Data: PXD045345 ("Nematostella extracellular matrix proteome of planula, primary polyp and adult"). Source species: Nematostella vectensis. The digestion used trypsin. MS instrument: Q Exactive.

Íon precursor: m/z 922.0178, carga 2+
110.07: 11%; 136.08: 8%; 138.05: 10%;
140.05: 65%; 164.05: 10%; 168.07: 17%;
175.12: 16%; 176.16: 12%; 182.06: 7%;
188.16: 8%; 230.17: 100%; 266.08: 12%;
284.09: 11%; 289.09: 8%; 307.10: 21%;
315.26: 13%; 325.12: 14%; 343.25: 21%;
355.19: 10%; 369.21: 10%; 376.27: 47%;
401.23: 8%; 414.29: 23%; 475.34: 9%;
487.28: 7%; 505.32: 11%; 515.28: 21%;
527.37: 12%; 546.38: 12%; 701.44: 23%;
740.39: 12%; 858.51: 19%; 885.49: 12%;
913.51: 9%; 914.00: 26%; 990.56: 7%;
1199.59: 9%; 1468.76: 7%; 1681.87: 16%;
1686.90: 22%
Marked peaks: y1 at 376.27, y2 at 475.34, y3 at 546.38, y7 at 990.56, b2 at 401.23, b3 at 515.28, b6 at 740.39, a3 at 487.28, intact tag at 230.17
Rank 1: [+229.1629]-GNNPGALSEEVAVK[+229.1629]
Reliability: very strong, 99%
Next best: none close
Elemental formula: C74[13C]8H137N19[15N]2O26 | Calculated mass: 1842.0253 Da | Intensity explained: 32% | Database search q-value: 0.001 | Observed mass: 1842.021 Da